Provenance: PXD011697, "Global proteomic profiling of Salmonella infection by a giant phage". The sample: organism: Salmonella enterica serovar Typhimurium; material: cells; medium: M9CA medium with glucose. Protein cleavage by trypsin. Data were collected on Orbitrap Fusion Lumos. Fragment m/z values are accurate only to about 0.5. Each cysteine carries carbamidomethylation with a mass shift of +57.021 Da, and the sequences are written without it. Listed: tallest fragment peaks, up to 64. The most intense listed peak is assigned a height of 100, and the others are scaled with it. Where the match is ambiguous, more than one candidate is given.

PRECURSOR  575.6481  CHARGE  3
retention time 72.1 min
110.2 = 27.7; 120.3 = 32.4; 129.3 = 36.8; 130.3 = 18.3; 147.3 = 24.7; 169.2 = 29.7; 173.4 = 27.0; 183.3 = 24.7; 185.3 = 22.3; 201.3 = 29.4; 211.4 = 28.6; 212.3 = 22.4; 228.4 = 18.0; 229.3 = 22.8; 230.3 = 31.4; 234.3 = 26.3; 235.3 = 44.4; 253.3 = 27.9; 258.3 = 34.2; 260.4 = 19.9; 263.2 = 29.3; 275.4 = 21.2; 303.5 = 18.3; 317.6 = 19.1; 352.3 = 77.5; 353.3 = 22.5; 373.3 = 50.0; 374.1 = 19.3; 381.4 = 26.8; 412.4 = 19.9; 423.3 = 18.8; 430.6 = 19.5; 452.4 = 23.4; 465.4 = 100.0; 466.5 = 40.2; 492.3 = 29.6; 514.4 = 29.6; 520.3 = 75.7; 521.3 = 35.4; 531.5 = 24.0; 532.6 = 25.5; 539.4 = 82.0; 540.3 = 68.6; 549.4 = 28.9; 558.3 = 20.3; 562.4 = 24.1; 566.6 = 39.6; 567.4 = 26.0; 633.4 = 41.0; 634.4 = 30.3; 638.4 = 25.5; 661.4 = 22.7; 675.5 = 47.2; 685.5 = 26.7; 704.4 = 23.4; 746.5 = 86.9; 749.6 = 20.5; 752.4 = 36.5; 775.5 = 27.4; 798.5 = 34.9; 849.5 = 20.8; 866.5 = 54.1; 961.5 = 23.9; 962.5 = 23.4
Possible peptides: {"DHVIPLAINNVSAFSK": "99%"}
PTMs: none
Bond coverage: 13 of 15
Precursor neutral mass: 1723.922 Da
Order not fixed by the main ion series: D1-H2, A7-I8
Identified fragments:
110.2 = 27.7 <imm(H)>; 120.3 = 32.4 <imm(F)>; 129.3 = 36.8 <none>; 130.3 = 18.3 <none>; 147.3 = 24.7 <y_1>; 169.2 = 29.7 <none>; 173.4 = 27.0 <none>; 183.3 = 24.7 <none>; 185.3 = 22.3 <none>; 201.3 = 29.4 <none>; 211.4 = 28.6 <none>; 212.3 = 22.4 <none>; 228.4 = 18.0 <none>; 229.3 = 22.8 <none>; 230.3 = 31.4 <none>; 234.3 = 26.3 <y_2>; 235.3 = 44.4 <none>; 253.3 = 27.9 <b_2>; 258.3 = 34.2 <none>; 260.4 = 19.9 <none>; 263.2 = 29.3 <none>; 275.4 = 21.2 <none>; 303.5 = 18.3 <none>; 317.6 = 19.1 <none>; 352.3 = 77.5 <b_3>; 353.3 = 22.5 <b_3 isotope>; 373.3 = 50.0 <none>; 374.1 = 19.3 <none>; 381.4 = 26.8 <y_3>; 412.4 = 19.9 <none>; 423.3 = 18.8 <none>; 430.6 = 19.5 <b_8^2>; 452.4 = 23.4 <y_4>; 465.4 = 100.0 <b_4>; 466.5 = 40.2 <b_4 isotope>; 492.3 = 29.6 <none>; 514.4 = 29.6 <none>; 520.3 = 75.7 <none>; 521.3 = 35.4 <none>; 531.5 = 24.0 <none>; 532.6 = 25.5 <none>; 539.4 = 82.0 <y_5>; 540.3 = 68.6 <none>; 549.4 = 28.9 <none>; 558.3 = 20.3 <none>; 562.4 = 24.1 <b_5>; 566.6 = 39.6 <none>; 567.4 = 26.0 <none>; 633.4 = 41.0 <none>; 634.4 = 30.3 <none>; 638.4 = 25.5 <y_6>; 661.4 = 22.7 <none>; 675.5 = 47.2 <b_6>; 685.5 = 26.7 <none>; 704.4 = 23.4 <none>; 746.5 = 86.9 <b_7 or b_14^2>; 749.6 = 20.5 <none>; 752.4 = 36.5 <y_7>; 775.5 = 27.4 <none>; 798.5 = 34.9 <none>; 849.5 = 20.8 <y_8-NH3>; 866.5 = 54.1 <y_8>; 961.5 = 23.9 <none>; 962.5 = 23.4 <none>